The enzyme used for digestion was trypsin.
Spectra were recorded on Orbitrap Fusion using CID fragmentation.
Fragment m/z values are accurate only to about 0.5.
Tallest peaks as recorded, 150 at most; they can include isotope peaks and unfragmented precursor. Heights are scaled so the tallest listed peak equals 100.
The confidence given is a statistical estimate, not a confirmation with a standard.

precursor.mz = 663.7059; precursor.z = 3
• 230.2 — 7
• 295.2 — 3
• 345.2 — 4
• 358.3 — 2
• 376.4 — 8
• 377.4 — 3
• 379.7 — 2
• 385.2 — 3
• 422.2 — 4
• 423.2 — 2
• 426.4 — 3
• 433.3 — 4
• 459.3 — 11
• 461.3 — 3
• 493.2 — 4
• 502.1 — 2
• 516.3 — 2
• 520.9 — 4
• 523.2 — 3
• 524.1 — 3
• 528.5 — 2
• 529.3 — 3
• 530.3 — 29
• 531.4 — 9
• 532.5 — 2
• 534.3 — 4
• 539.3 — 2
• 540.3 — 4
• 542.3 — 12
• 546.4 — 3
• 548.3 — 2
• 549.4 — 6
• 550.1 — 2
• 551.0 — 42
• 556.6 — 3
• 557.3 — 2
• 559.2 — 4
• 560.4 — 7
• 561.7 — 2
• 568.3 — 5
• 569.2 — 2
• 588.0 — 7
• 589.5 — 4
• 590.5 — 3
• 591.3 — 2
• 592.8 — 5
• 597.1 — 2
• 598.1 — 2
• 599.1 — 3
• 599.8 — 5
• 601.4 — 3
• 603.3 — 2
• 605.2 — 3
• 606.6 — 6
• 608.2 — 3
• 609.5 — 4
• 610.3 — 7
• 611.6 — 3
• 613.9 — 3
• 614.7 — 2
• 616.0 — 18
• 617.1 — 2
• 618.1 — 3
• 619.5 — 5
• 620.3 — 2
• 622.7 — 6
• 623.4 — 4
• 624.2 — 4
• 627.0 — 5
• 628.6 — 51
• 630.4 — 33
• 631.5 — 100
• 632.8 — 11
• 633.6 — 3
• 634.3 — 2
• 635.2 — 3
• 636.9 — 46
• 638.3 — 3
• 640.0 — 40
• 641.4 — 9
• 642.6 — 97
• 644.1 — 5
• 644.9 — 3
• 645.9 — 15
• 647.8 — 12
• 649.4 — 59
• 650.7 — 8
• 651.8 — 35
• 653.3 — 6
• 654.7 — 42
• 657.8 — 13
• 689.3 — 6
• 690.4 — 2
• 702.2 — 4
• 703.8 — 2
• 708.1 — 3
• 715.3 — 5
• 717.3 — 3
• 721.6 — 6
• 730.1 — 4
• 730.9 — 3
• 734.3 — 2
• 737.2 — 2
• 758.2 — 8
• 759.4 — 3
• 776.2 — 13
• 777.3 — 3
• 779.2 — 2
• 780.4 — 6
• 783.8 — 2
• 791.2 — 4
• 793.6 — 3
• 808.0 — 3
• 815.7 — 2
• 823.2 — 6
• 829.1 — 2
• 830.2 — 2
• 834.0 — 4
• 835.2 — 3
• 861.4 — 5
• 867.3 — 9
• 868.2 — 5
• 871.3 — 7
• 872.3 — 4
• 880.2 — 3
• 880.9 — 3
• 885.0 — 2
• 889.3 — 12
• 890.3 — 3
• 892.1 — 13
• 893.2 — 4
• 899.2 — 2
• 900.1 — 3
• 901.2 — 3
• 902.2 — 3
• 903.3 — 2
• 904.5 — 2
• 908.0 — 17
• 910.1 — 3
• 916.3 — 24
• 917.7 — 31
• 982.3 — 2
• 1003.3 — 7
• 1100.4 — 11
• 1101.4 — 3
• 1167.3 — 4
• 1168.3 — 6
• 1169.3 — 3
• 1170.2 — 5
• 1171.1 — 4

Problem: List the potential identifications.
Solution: [TMT6plex]-GSSVESLPPTSEGK[TMT6plex]R - 0.99

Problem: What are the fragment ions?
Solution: y8^2 (551.0), y10^2 (650.7), p-18^3 (657.8), b5 (689.3), b5 M+1 (690.4), b6 (776.2), b6 M+1 (777.3), b7 (889.3), b7 M+1 (890.3), b14^2 (908.0), y8 (1100.4), y8 M+1 (1101.4)

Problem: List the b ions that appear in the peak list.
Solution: b5, b6, b7 and b14.

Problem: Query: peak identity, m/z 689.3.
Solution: Peak m/z 689.3 -> b5: the first 5 residues (GSSVE), charge 1+.

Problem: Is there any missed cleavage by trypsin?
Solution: Cleavage did not occur after K14; the total is 1.